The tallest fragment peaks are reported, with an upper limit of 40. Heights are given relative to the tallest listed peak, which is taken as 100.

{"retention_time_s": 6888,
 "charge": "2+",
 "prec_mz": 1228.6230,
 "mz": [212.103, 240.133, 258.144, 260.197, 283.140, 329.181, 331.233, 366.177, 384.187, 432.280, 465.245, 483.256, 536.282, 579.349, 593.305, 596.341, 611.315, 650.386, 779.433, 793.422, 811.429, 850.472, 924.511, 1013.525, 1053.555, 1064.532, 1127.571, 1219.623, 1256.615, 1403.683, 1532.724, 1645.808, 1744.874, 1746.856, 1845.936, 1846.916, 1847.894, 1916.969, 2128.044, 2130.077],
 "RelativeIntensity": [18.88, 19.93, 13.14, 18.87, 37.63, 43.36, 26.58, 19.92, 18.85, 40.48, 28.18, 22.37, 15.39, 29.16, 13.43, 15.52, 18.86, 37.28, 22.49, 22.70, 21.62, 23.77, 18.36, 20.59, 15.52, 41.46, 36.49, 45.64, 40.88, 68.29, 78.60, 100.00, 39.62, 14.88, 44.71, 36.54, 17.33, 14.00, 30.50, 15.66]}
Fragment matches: y2+ +LK (260.197), y3+ +A (331.233), y4+ +T (432.280), y5+ +F (579.349), y6+ +A (650.386), y7+ +E (779.433), y8+ +A (850.472), y9+ +Y (1013.525), y10+ +N (1127.571), y11+ +E (1256.615), y12+ +F (1403.683), y13+ +E (1532.724), y14+ +L (1645.808), y15+ +V (1744.874), y16+ +T (1845.936), y17+ +A (1916.969), y19+ +PN (2128.044), y19++ (1064.532), b2+ +EK (258.144), b3+ +A (329.181), b6+ +PNA (611.315), b8+ +TV (811.429), b9+ +L (924.511), b10+ +E (1053.555), b2-H2O+ (240.133), b6-H2O+ (593.305), b8-H2O+ (793.422), p-H2O++ (1219.623), int(PN) (212.103), int(APN) (283.140), int(PNAT) (384.187), int(PNATV) (483.256), int(PNATVL) (596.341)
Peptide candidates:
* EKAPNATVLEFENYAEAFTALK | 99%
Modifications: none
Theoretical neutral mass: 2455.2271 Da
Explained intensity: 88%
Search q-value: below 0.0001
From protein: Glutamine ABC transporter (Glutamine-binding lipoprotein) (BATR1942_11435, A0ABM5LZH1)
Neutral mass: 2455.231 Da

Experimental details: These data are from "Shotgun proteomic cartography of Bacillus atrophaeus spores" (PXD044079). The sample comes from Bacillus atrophaeus ATCC 9372. Sample details: strain: ATCC 9372; material: spores; extract: SDS-PAGE single band, trypsin digest. Digested with trypsin. Acquired on Q Exactive HF.